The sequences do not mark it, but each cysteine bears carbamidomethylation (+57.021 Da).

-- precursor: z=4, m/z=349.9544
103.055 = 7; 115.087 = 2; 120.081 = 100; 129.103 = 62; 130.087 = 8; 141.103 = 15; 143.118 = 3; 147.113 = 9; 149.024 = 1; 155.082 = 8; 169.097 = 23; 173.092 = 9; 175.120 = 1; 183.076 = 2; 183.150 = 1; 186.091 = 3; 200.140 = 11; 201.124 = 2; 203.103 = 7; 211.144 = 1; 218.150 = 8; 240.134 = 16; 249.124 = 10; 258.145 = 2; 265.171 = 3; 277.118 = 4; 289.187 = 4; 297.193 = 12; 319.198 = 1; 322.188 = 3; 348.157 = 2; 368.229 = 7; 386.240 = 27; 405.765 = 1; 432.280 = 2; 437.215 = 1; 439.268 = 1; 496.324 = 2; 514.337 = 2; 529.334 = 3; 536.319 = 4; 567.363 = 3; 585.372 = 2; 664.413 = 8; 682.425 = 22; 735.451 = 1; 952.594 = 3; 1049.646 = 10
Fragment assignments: 120.081 = imm F, 129.103 = y1-18, 130.087 = y1-17, 141.103 = internal AP-28, 147.113 = y1, 169.097 = internal AP, 200.140 = y2-18, 201.124 = y2-17, 218.150 = y2, 240.134 = internal APA, 249.124 = a2, 277.118 = b2, 289.187 = y3, 297.193 = internal AKP, 348.157 = b3, 368.229 = y4-18, 386.240 = y4, 405.765 = y8(2+), 514.337 = y5, 536.319 = internal PAAKPA, 585.372 = y6, 682.425 = y7, 952.594 = y10, 1049.646 = y11
Best candidate: FEAPAAKPAKPAAK
ID confidence: 0.99
Close rivals: nothing close
Formula: C65H105N17O17
Explained intensity: 83%
Backbone bonds with an ion: 11 of 13
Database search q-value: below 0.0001

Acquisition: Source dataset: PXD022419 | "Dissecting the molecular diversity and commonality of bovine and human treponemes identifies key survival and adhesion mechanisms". The sample: material: cell pellet. The digest was prepared with trypsin. Spectra from Q Exactive.